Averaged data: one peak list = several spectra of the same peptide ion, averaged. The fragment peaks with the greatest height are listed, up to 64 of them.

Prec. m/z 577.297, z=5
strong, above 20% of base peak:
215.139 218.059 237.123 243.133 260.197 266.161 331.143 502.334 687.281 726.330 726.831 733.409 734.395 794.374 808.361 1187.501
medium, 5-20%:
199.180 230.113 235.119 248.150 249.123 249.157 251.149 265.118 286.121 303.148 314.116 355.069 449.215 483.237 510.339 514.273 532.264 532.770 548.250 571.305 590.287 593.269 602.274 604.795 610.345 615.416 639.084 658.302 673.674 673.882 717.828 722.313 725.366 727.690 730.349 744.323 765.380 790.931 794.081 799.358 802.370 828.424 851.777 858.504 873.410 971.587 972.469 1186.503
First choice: C(+57.02)GIATTAREENVIGHYITDRDHIIK - strong
Modifications: carbamidomethylation on C1; Elemental formula: C123H200N38O40S; Explained intensity: 17%; Protein: Oxidoreductase YdhF (ydhF, P76187); Position in protein: 84-108; Species: Escherichia coli; Residues whose order the peaks leave open: C1-G2, A4-T5, T6-N11, G14-D21, H22-I23, I24-K25
Peak identities: [(260.197, "y2"), (510.339, "y4"), (734.395, "y12++"), (790.931, "y13++"), (794.081, "y20+++"), (218.059, "b2"), (331.143, "b3"), (602.274, "b11++"), (593.269, "b11-H2O++"), (303.148, "a3")]

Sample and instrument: The sample was obtained from Escherichia coli. Fragmentation: HCD.